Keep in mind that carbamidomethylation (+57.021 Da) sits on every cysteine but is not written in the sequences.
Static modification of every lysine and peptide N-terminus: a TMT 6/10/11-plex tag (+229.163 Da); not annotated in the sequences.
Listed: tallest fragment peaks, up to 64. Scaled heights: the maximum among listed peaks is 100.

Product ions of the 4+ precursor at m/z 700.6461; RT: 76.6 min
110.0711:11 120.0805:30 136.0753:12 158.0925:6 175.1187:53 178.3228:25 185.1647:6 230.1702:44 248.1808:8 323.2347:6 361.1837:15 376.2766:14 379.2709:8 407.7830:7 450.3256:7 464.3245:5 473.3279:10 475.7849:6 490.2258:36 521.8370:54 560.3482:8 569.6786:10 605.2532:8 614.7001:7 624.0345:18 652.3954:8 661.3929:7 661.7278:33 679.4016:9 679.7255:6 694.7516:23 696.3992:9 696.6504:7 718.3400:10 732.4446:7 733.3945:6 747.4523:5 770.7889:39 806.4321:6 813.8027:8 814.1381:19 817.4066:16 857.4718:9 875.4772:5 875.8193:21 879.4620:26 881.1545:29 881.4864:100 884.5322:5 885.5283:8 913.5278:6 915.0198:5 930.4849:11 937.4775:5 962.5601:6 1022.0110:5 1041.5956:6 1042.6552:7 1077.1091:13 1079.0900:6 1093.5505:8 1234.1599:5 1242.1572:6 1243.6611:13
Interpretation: GKIGLDFCKYLVLDEADR [99%]
Elemental formula: C118[13C]12H210N27[15N]3O35S | Explained intensity: 59% | Bonds covered: 12 of 17 | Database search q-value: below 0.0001 | Order not fixed by the main ion series: G1-I3, F7-K9, A16-D17
Annotated peaks:
110.0711 11 ?
120.0805 30 immonium F
136.0753 12 immonium Y
158.0925 6 y1-NH3
175.1187 53 y1
178.3228 25 ?
185.1647 6 ?
230.1702 44 tag ion
248.1808 8 ?
323.2347 6 ?
361.1837 15 y3
376.2766 14 ?
379.2709 8 b3++
407.7830 7 b4++
450.3256 7 ?
464.3245 5 b5++
473.3279 10 ?
475.7849 6 ?
490.2258 36 y4
521.8370 54 b6++
560.3482 8 ?
569.6786 10 b9+++
605.2532 8 y5
614.7001 7 ?
624.0345 18 b10+++
652.3954 8 ?
661.3929 7 ?
661.7278 33 b11+++
679.4016 9 ?
679.7255 6 ?
694.7516 23 b12+++
696.3992 9 parent-NH3++++
696.6504 7 parent-NH3++++ iso1
718.3400 10 y6
732.4446 7 b13+++
733.3945 6 ?
747.4523 5 ?
770.7889 39 b14+++
806.4321 6 ?
813.8027 8 b15+++
814.1381 19 b15+++ iso1
817.4066 16 y7
857.4718 9 ?
875.4772 5 ?
875.8193 21 b17+++
879.4620 26 y12++
881.1545 29 ?
881.4864 100 ?
884.5322 5 ?
885.5283 8 ?
913.5278 6 ?
915.0198 5 ?
930.4849 11 y8
937.4775 5 ?
962.5601 6 ?
1022.0110 5 ?
1041.5956 6 ?
1042.6552 7 b6
1077.1091 13 ?
1079.0900 6 ?
1093.5505 8 y9
1234.1599 5 ?
1242.1572 6 ?
1243.6611 13 ?

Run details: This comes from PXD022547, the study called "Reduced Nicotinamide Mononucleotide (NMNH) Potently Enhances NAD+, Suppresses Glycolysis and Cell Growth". The sample is from Homo sapiens. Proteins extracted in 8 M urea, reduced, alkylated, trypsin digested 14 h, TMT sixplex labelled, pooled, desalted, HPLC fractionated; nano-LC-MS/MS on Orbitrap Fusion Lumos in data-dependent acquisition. Sample details: material: cultured cells. Proteins were subjected to digestion with trypsin. The spectra come from Orbitrap Fusion Lumos, and fragmentation was by HCD.